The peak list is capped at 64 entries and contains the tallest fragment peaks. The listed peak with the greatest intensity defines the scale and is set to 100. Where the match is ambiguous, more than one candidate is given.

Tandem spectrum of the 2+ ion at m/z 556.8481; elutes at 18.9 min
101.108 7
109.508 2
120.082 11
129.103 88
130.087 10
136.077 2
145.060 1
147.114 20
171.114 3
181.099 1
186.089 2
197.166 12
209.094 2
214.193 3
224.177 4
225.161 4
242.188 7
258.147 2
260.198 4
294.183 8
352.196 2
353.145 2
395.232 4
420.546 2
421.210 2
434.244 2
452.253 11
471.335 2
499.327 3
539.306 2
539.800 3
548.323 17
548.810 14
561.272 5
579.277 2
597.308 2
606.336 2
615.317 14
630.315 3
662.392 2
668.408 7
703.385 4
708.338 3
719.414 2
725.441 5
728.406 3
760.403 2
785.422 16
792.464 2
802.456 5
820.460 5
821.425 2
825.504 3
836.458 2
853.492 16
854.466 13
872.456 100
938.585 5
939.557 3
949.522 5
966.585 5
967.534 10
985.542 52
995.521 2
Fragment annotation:
* 147.114 = y1
* 260.198 = y2
* 668.408 = b6
* 725.441 = b7
* 853.492 = b8
* 966.585 = b9
* 129.103 = y1-H2O
* 130.087 = y1-NH3
* 938.585 = y9-H2O
* 939.557 = y9-NH3
* 836.458 = b8-NH3
* 548.323 = prec-NH3^2+
* 101.108 = imm K
Peptide: RVEGLLGQIK (probable)
Monoisotopic mass: 1111.6713 Da
Precursor mass error: +9.3 ppm
Intensity explained: 34%
Bond coverage: 4 of 9
Protein match: Alanine--tRNA ligase (alaS, A0A8S0WYL7)
Organism: Acididesulfobacillus acetoxydans
Neutral mass: 1111.682 Da
Order not fixed by the main ion series: R1-L6
Probable co-eluting peptide: KLSGLYGTFK (2+), giving b2 242.188, y2 294.183, y3 395.232, y4 452.253, b5 499.327, y5 615.317, b6 662.392, b7 719.414, y6 728.406, y7 785.422, b8 820.460, y8 872.456, b9 967.534, y9 985.542

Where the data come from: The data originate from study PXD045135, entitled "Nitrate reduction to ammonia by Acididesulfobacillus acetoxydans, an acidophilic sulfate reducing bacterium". Origin (species): Acididesulfobacillus acetoxydans. Conditions of this sample: strain: DSM 29876; material: cells; medium: anoxic basal medium with glycerol and yeast extract; time: mid-exponential phase; treatment: nitrate as electron acceptor (20 mM nitrate). enzyme=trypsin. The instrument was Orbitrap Exploris 480, and the fragmentation method was HCD.